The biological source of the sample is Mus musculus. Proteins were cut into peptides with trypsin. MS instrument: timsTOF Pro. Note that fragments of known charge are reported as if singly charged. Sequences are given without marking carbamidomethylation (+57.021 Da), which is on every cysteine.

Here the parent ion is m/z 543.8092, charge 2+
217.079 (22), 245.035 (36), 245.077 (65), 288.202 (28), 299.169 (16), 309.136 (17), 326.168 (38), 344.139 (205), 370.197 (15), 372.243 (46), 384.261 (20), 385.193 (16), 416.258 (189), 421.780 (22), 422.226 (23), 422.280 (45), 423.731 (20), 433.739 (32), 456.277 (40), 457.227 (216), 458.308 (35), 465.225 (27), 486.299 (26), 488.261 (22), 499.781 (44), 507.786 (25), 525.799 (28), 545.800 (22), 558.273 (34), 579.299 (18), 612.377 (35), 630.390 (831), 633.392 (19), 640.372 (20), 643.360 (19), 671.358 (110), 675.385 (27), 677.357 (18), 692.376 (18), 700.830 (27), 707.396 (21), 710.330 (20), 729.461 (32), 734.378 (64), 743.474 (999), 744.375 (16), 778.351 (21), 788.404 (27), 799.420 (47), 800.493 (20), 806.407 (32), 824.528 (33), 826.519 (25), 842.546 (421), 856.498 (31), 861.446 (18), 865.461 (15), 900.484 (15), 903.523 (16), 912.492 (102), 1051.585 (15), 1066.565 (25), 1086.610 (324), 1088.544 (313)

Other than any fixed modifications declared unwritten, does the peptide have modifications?
Yes, list hydroxyisobutyrylation on K5.

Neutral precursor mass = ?
Computed: 1085.604 Da. Method: (m/z − 1.00728) × 2.

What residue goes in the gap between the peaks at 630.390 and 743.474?
Subtraction gives 113.084, which matches the residue mass of leucine or isoleucine (L/I) (113.084).

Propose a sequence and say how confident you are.
DEVIK[+86.0368]QLR
Certainty: high, 90%
Close rivals: none

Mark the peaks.
217.079 a2 | 245.077 b2 | 288.202 y2 | 344.139 b3 | 372.243 y5(2+) | 416.258 y3 | 421.780 y6(2+) | 456.277 internal IK[+86.0368]Q | 457.227 b4 | 486.299 y7(2+) | 612.377 y4-18 | 630.390 y4 | 643.360 a5 | 671.358 b5 | 743.474 y5 | 799.420 b6 | 842.546 y6 | 912.492 b7 | 1086.610 precursor

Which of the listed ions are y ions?
y2, y3, y4, y5, y6 and y7.

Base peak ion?
m/z 743.474 is y5: the last 5 residues (IKQLR), charge 1+.

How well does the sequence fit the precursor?
The expected m/z is 543.8113, making the error -3.9 ppm.

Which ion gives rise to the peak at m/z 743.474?
m/z: 743.474 | Ion: y5 | Description: the last 5 residues (IKQLR), charge 1+